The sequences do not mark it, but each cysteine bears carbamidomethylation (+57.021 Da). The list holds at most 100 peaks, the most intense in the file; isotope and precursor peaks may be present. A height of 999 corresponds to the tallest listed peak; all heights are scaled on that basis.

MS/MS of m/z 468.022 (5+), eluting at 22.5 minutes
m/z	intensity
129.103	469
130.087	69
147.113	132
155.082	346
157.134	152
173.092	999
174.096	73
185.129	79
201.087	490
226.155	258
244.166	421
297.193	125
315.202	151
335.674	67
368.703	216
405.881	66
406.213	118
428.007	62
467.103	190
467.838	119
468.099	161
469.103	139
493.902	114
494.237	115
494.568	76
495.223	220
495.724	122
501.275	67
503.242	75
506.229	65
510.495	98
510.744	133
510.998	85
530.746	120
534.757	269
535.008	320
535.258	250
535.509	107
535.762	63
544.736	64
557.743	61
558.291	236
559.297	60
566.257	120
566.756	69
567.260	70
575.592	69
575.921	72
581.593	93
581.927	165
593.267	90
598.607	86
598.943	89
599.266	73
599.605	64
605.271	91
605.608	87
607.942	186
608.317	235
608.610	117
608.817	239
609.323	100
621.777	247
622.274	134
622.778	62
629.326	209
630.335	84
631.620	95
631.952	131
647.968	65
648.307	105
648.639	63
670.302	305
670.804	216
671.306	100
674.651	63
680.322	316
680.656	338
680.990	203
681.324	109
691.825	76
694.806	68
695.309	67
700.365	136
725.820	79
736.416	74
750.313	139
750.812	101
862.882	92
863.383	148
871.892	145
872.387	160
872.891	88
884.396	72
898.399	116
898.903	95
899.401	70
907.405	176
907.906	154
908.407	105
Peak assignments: -
Suggested sequence: no reliable match
Observed mass: 2335.074 Da

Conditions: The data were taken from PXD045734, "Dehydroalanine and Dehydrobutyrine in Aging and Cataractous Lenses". The sample comes from Homo sapiens. The sample: material: lens fiber cells; extract: urea-insoluble fraction. Protease: trypsin. Note that the data were acquired on Q Exactive with HCD fragmentation.